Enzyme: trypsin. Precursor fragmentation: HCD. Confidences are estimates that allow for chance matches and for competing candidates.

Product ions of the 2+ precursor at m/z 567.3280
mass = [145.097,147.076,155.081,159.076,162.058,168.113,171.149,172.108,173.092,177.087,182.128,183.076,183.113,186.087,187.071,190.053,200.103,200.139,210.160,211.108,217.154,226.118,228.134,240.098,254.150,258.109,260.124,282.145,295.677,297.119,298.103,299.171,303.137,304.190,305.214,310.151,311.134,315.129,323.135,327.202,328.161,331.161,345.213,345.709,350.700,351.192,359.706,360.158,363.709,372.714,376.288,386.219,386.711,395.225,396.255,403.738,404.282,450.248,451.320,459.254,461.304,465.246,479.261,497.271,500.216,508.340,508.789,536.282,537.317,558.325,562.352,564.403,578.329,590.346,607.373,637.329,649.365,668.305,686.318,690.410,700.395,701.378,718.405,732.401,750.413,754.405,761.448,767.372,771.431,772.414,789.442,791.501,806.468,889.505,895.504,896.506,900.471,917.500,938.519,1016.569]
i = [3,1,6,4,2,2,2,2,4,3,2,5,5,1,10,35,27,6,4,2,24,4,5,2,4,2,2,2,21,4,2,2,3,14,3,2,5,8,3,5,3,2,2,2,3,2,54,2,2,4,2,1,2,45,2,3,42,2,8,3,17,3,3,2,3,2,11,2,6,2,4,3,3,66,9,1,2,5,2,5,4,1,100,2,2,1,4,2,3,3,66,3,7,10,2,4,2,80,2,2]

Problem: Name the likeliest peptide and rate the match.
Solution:
1. [+304.2071]-VGEQAQVV (0.99)

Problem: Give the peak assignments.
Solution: 159.076 (internal GE-28), 172.108 (internal QA-28), 187.071 (internal GE), 200.103 (internal QA), 200.139 (internal QV-28), 217.154 (y2), 228.134 (internal QV), 240.098 (internal EQ-18), 258.109 (internal EQ), 297.119 (internal GEQ-18), 299.171 (internal AQV), 305.214 (cleaved tag), 315.129 (internal GEQ), 327.202 (y3-18), 328.161 (internal QAQ), 345.213 (y3), 376.288 (a1), 404.282 (b1), 461.304 (b2), 558.325 (precursor-18(2+)), 562.352 (a3), 590.346 (b3), 690.410 (a4), 700.395 (b4-18), 701.378 (b4-17), 718.405 (b4), 761.448 (a5), 771.431 (b5-18), 772.414 (b5-17), 789.442 (b5), 889.505 (a6), 900.471 (b6-17), 917.500 (b6), 1016.569 (b7)

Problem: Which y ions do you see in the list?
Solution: y2 and y3.

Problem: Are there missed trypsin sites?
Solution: It has none.

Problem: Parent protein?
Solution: Clathrin heavy chain 1 (Cltc, Q68FD5), residues 44 to 51 (not unique: other genes encoding it, 1).

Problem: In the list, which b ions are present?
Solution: b1, b2, b3, b4, b5, b6 and b7.